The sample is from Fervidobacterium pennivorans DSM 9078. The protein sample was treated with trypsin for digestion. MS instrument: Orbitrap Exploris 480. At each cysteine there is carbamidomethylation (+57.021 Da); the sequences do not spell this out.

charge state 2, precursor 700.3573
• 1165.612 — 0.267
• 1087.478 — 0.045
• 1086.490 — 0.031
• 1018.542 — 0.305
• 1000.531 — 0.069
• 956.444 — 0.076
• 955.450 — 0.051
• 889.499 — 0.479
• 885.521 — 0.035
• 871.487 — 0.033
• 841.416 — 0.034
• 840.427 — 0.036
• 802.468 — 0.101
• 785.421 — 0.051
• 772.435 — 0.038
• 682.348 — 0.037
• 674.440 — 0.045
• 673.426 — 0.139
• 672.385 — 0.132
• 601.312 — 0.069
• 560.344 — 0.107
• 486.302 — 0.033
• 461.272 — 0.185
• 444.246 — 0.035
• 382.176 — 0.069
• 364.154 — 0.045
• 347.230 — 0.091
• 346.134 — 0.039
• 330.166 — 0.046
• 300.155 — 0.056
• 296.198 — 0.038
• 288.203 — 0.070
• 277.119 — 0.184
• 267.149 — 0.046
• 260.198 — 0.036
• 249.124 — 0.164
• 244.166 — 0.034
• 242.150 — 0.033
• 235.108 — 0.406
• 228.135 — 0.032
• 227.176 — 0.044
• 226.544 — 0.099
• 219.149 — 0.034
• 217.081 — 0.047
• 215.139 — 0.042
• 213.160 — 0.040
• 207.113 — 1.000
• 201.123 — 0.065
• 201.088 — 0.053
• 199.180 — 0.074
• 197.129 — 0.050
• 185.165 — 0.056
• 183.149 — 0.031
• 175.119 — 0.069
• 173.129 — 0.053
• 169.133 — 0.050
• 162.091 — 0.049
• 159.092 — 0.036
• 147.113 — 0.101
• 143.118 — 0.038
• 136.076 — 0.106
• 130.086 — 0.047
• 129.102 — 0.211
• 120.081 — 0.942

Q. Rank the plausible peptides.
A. {"SFFESELVNSLK": "secure, 99%"}

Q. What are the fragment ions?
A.
* 147.113 = y1
* 260.198 = y2
* 347.230 = y3
* 461.272 = y4
* 560.344 = y5
* 673.426 = y6
* 802.468 = y7
* 889.499 = y8
* 1018.542 = y9
* 1165.612 = y10
* 235.108 = b2
* 382.176 = b3
* 129.102 = y1-H2O
* 130.086 = y1-NH3
* 444.246 = y4-NH3
* 871.487 = y8-H2O
* 1000.531 = y9-H2O
* 207.113 = a2
* 173.129 = int SL-CO
* 185.165 = int LV-CO
* 201.123 = int SL
* 213.160 = int LV
* 217.081 = int ES
* 249.124 = int FE-CO
* 277.119 = int FE
* 330.166 = int SEL
* 364.154 = int FES
* 120.081 = immonium F